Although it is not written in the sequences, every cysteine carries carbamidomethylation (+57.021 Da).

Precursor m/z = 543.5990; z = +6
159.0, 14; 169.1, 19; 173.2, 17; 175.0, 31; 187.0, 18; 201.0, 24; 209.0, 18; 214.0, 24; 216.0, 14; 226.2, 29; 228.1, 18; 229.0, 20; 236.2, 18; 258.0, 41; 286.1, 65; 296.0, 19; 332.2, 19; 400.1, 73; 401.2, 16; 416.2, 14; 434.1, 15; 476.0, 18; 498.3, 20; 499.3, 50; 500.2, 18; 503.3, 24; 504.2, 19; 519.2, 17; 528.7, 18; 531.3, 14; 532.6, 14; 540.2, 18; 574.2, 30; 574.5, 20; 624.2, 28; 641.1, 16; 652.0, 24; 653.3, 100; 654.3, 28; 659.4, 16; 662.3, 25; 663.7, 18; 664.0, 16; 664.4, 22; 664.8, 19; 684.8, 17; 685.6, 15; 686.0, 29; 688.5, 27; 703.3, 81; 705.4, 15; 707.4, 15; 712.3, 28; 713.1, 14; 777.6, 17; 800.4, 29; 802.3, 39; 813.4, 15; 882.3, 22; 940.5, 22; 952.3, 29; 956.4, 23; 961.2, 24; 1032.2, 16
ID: RQDVPGPASSGAAAASAHAADWNKYDDRLMK
Posterior probability: 99%
Mods: none
Molecular formula: C138H214N44O46S
Calculated monoisotopic mass: 3255.5480 Da
Error: +0.7 ppm
Share of listed intensity explained: 34%
Cleavages seen: 8 of 30
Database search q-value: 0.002
Matched peaks: 159.0: immonium W | 400.1: b3 | 401.2: b3 iso1 | 498.3: b10++ | 499.3: b4 | 500.2: b4 iso1 | 653.3: b6 | 654.3: b6 iso1 | 662.3: y5 | 688.5: y18+++ | 703.3: b16-H2O++ | 712.3: b16++ or y19+++ | 940.5: y7 | 961.2: y16++ | 1032.2: y18++

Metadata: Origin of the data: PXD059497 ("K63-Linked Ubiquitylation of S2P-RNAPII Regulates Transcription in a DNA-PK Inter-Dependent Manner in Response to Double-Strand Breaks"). This sample is of Homo sapiens origin. The sample: strain: U2OS; material: cell lysate immunoprecipitate; treatment: neocarzinostatin; time: 2 h; antibody: control IgG; extract: immunoprecipitation, on-bead digestion. Digestion of the proteins employed trypsin. Mass spectrometer Orbitrap Fusion Lumos, fragmentation HCD. Expect fragment mass errors of up to 0.5 m/z.